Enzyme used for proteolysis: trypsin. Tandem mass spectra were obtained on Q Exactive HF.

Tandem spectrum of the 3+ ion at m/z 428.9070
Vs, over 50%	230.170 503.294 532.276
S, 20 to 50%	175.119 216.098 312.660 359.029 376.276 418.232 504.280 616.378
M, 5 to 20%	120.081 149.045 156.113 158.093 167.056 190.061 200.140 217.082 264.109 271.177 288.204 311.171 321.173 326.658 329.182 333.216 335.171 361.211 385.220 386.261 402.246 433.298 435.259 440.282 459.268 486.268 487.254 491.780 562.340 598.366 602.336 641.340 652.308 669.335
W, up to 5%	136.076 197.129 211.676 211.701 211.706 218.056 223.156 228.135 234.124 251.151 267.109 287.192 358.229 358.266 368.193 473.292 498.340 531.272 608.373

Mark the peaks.
  175.119 y1 +R
  288.204 y2 +L
  402.246 y3 +N
  503.294 y4 +T
  616.378 y5 +L
  361.211 b1 +(tmt)-M
  418.232 b2 +G
  532.276 b3 +N
  669.335 b4 +H
  335.171 b4++
  158.093 y1-NH3
  271.177 y2-NH3
  385.220 y3-NH3
  486.268 y4-NH3
  598.366 y5-H2O
  652.308 b4-NH3
  326.658 b4-NH3++
  333.216 a1
  504.280 a3
  641.340 a4
  200.140 internal NL-CO
  216.098 internal TN
  223.156 internal HL-CO
  228.135 internal NL
  251.151 internal HL
  311.171 internal LTN-H2O
  329.182 internal LTN
  230.170 intact tag

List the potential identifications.
1. (tmt)-MGNHLTNLR: 0.99

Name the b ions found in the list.
b1, b2, b3 and b4.